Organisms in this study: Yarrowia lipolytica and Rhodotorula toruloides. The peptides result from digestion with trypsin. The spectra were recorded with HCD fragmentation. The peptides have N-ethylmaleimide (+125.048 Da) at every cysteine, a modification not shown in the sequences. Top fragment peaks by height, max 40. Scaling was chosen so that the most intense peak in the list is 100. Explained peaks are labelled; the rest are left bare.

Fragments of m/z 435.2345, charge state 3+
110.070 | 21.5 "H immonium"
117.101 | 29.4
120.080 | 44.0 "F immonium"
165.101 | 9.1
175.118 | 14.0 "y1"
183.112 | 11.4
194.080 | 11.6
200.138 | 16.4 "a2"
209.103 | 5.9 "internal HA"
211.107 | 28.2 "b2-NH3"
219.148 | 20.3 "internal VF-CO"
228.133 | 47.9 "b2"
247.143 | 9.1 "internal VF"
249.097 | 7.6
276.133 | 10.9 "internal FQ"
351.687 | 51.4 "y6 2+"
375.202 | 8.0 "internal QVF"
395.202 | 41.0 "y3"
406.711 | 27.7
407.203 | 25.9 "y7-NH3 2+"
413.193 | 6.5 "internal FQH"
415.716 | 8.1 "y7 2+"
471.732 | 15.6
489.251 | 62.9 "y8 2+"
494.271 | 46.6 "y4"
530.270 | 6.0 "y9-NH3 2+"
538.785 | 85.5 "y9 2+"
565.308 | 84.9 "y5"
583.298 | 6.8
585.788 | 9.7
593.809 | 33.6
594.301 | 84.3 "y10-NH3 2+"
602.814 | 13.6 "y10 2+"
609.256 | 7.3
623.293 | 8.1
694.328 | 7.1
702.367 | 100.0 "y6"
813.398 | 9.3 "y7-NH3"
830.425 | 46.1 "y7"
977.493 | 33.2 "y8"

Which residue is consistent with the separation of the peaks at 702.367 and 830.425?
Gap 128.058: glutamine (Q), residue mass 128.059.

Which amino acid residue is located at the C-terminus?
Arginine, i.e. R.

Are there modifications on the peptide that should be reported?
No, there is none to report.

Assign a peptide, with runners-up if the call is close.
VQVFQHAVGYR
Probability: 99%

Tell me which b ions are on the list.
b2.

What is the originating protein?
Protein transport protein SEC31 (RHTO0S_14e04280g, A0A061BHW5, Rhodotorula toruloides), residues 900 to 910 (shared; other genes: 3).

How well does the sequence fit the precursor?
Against the calculated m/z of 435.2350, the error is -1.3 ppm.

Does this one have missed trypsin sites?
There are none.